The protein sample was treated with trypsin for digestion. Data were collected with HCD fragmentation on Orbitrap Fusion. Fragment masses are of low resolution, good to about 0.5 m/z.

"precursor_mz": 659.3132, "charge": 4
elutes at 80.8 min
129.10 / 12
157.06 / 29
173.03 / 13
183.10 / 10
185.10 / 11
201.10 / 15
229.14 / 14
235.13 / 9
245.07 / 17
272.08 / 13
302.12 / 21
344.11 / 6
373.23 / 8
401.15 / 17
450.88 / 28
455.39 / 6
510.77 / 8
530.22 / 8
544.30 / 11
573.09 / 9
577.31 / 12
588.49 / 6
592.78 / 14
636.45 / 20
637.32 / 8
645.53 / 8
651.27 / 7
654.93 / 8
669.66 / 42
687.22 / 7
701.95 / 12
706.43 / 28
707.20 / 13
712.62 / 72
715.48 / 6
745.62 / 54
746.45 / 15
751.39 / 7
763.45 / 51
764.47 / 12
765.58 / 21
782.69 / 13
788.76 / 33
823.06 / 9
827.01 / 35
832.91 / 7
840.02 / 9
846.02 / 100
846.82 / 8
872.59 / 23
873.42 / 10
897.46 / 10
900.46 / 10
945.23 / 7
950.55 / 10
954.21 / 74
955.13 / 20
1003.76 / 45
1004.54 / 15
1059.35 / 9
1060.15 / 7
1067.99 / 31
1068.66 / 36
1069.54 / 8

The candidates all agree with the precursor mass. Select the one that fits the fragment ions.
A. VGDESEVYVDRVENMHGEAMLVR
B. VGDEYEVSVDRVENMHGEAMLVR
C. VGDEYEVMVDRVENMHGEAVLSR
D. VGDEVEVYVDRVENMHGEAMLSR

Candidate D. The b and y ions that match come to 9 for A, 9 for B, 7 for C and 26 for D.

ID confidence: secure
Identified fragments:
129.10: a2
157.06: b2
272.08: b3
401.15: b4
450.88: y8++
510.77: y13+++
577.31: y5
636.45: y16+++
654.93: prec-H2O++++
669.66: y17+++
687.22: y12++
706.43: y6
712.62: y18+++
745.62: b13++ or y19+++
763.45: y7
764.47: y7 13C
765.58: y13++
788.76: y20+++
823.06: y14++
827.01: y21+++
846.02: y22+++
872.59: y15++
900.46: y8
954.21: y16++
1003.76: y17++
1067.99: y18++